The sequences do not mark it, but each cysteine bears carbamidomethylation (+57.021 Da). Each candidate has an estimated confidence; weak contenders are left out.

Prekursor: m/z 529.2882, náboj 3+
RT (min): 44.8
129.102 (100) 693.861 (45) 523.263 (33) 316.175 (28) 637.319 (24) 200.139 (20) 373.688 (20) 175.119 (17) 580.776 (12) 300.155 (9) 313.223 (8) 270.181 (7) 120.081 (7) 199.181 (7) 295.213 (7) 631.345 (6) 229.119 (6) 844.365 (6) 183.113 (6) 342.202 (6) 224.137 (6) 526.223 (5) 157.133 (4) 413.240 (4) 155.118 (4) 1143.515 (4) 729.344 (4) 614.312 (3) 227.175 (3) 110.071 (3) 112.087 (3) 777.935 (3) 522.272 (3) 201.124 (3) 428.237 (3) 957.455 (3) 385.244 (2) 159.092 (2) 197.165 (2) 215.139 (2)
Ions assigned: 112.087: imm. R-17; 159.092: imm. W; 175.119: y1; 183.113: b2-17; 199.181: IL-28 internal; 200.139: b2; 201.124: LD-28 internal; 227.175: IL internal; 229.119: LD internal; 295.213: b3-18; 300.155: LDA internal; 313.223: b3; 316.175: y4^2; 342.202: ILD internal; 373.688: y5^2; 413.240: ILDA internal; 428.237: y3-17; 523.263: y8^2; 580.776: y9^2; 614.312: y4-17; 631.345: y4; 637.319: y10^2; 693.861: y11^2; 729.344: y5-17; 844.365: y6-17; 957.455: y7-17; 1143.515: y9-17
Possible sequences:
- AKILDAIDDWNRR: 0.99
Modified residues: none
Chemical formula: C69H112N22O21
Calculated monoisotopic mass: 1584.8372 Da
Backbone bonds with an ion: 7 of 12
Species: Streptomyces peucetius
Order not fixed by the main ion series: A1-K2, A6-D8, W10-R12

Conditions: The sample under study is from Streptomyces peucetius subsp. caesius. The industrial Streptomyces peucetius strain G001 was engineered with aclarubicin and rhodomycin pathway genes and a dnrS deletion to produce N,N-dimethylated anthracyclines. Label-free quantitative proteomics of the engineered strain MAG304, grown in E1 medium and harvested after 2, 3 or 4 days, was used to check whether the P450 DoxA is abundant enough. The sample was digested using trypsin. Fragmentation by HCD; spectra measured on Q Exactive HF.